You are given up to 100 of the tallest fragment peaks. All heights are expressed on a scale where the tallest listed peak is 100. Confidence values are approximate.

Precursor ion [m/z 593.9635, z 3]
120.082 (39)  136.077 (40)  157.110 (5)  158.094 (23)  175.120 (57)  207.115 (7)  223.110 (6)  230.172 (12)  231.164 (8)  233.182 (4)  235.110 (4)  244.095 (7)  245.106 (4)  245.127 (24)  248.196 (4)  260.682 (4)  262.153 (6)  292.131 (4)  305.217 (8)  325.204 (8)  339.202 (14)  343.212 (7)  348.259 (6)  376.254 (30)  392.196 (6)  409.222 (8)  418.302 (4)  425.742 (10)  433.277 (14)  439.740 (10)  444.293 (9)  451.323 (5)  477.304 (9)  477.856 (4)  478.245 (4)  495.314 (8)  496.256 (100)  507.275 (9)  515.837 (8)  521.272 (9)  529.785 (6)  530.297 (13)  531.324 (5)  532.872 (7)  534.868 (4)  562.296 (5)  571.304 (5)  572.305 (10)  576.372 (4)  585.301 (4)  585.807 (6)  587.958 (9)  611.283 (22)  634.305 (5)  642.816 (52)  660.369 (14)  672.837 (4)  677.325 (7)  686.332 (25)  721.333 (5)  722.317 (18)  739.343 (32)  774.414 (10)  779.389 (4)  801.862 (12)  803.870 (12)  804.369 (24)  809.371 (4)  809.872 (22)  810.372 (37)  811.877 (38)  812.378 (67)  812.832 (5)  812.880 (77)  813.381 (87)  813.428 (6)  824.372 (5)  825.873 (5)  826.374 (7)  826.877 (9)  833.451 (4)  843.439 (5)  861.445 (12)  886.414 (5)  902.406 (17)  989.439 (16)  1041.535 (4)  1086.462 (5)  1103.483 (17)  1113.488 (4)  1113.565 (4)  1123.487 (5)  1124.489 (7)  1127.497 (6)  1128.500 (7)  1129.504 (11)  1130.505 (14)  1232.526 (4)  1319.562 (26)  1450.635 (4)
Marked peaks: y1 = 175.120, y2 = 262.153, y3 = 409.222, y4 = 496.256, y5 = 611.283, y6 = 739.343, y7 = 902.406, y8 = 989.439, y9 = 1103.483, y10 = 1232.526, y11 = 1319.562, b1²⁺ = 231.164, b3²⁺ = 339.202, b5²⁺ = 439.740, b6 = 1041.535, b6²⁺ = 521.272, b7²⁺ = 585.301, b8²⁺ = 642.816, b9²⁺ = 686.332, y1-H2O = 157.110, y1-NH3 = 158.094, y2-NH3 = 245.127, y3-NH3 = 392.196, y4-H2O = 478.245, y6-H2O = 721.333, y6-NH3 = 722.317, y9-NH3 = 1086.462, b2-NH3 = 531.324, b3-NH3 = 660.369, b4-NH3 = 774.414, b5-NH3 = 861.445, b8-NH3²⁺ = 634.305, b9-H2O²⁺ = 677.325, precursor-H2O³⁺ = 587.958, internal-SF-CO = 207.115, internal-SF = 235.110, internal-EN = 244.095, internal-YQ = 292.131, imm. F = 120.082, imm. Y = 136.077, whole tag = 305.217, b7²⁺ isotope = 585.807
Candidate: [+304.2071]-RSENSYQDSFSR (prob. 99%)
PTMs: a TMTpro tag on the N-terminus | Theoretical neutral mass: 1778.8508 Da | Precursor mass error: +10.0 ppm | Share of listed intensity explained: 49% | Precursor neutral mass: 1778.869 Da

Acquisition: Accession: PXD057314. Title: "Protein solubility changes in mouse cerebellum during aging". The sample is from Mus musculus. Recorded for this sample: run type: fraction series; material: cerebellum; fraction: 42. Proteins were cut into peptides with trypsin. Setup: Orbitrap Exploris 480, HCD.